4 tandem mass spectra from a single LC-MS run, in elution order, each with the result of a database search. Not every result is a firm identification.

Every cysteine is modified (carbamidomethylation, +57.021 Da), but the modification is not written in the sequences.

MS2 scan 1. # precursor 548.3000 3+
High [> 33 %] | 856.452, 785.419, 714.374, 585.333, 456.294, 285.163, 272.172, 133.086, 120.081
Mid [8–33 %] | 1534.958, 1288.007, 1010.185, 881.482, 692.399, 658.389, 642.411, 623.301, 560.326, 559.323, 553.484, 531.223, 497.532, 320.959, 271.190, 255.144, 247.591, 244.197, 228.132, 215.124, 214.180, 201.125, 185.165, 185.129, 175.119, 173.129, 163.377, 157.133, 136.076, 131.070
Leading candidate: LAFLNVQAAEEALPR selected as M+1
Confidence: 0.75
Runners-up: LAFLNVQ[+0.9840]AAEEALPR (prob. 0.15)
Precursor neutral mass: 1641.878 Da (M+1 peak)
Fragment ions (best match): 120.081 is imm(F), 157.133 is a2, 175.119 is y1, 185.129 is b2, 228.132 is internal LN, 255.144 is y2-NH3, 272.172 is y2, 456.294 is y4, 559.323 is b5, 560.326 is b5 isotope, 585.333 is y5, 658.389 is b6, 714.374 is y6, 785.419 is y7, 856.452 is y8

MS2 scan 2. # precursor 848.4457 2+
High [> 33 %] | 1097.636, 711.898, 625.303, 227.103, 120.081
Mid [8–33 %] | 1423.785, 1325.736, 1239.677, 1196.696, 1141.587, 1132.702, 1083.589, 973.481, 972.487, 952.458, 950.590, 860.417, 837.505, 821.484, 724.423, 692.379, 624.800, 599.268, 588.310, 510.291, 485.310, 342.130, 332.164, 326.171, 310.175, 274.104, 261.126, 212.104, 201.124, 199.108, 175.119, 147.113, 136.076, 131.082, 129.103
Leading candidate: SADPEVM[+15.9949]LLTLSLYK
Confidence: 0.99
Theoretical neutral mass: 1694.8801 Da
Bonds covered: 10 of 14
Precursor neutral mass: 1694.877 Da
Fragment ions: 129.103 is y1-H2O, 131.082 is a2, 136.076 is imm(Y), 147.113 is y1, 199.108 is internal PE-CO, 201.124 is internal LS, 227.103 is internal PE, 261.126 is internal M[+15.9949]L, 274.104 is b3, 310.175 is y2, 326.171 is internal PEV, 342.130 is internal DPE, 510.291 is y4, 599.268 is b6, 711.898 is y12^2+, 724.423 is y6, 837.505 is y7, 950.590 is y8, 1097.636 is y9, 1132.702 is y10-CH4SO, 1196.696 is y10, 1325.736 is y11

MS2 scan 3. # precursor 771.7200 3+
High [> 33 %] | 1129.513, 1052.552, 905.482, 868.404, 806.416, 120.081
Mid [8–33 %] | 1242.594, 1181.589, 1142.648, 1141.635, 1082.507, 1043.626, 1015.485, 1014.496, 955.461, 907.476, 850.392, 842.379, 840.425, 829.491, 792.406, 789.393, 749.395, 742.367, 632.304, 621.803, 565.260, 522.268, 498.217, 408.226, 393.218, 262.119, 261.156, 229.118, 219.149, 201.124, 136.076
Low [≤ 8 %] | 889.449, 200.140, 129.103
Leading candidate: VEGTEPTTAFNLFVGNLNFNK selected as M+1
Confidence: 0.60
Runners-up: VEGTEPTTAFN[+0.9840]LFVGNLNFNK (prob. 0.30)
Precursor neutral mass: 2312.138 Da (M+1 peak)
Fragment ions (best match): 120.081 is imm(F), 129.103 is y1-H2O, 201.124 is a2, 229.118 is b2, 261.156 is y2, 262.119 is internal FN, 408.226 is y3, 498.217 is b5-H2O, 522.268 is y4, 632.304 is internal PTTAFN, 749.395 is y6, 789.393 is y7-NH3, 806.416 is y7, 868.404 is b9-H2O, 905.482 is y8, 1052.552 is y9, 1129.513 is b11-H2O, 1242.594 is b12-H2O

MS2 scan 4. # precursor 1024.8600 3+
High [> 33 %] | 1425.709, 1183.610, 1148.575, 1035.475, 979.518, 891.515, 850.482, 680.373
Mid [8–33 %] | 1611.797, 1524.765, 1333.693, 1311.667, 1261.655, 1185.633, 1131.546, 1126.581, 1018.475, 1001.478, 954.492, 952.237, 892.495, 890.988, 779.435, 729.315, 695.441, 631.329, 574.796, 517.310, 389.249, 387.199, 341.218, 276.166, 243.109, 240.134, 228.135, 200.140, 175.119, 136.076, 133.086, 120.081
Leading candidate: IFNNQEFAALLAQSVNQGFEAVYQLTR selected as M+1
Confidence: 0.90
Theoretical neutral mass: 3070.5512 Da
Bonds covered: 17 of 26
Precursor neutral mass: 3071.558 Da (M+1 peak)
Fragment ions: 120.081 is imm(F), 136.076 is imm(Y), 175.119 is y1, 243.109 is internal NQ, 276.166 is y2, 389.249 is y3, 517.310 is y4, 680.373 is y5, 729.315 is b6-NH3, 779.435 is y6, 850.482 is y7, 979.518 is y8, 1018.475 is b9-NH3, 1035.475 is b9, 1126.581 is y9, 1131.546 is b10-NH3, 1148.575 is b10, 1183.610 is y10, 1261.655 is b11, 1311.667 is y11, 1425.709 is y12, 1524.765 is y13, 1611.797 is y14

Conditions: The sample was prepared from Homo sapiens. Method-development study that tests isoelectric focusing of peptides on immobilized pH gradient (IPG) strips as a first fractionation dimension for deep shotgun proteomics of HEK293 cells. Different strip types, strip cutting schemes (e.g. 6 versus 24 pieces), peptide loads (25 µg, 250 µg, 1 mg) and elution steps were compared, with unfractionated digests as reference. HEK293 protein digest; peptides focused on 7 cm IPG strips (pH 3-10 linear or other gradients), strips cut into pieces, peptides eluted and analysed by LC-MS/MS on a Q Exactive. Sample details: run type: fraction series; strain: HEK293; material: cells; dose: 250 µg peptide; fraction: 02. The proteins had been digested by trypsin. The fragmentation method was HCD.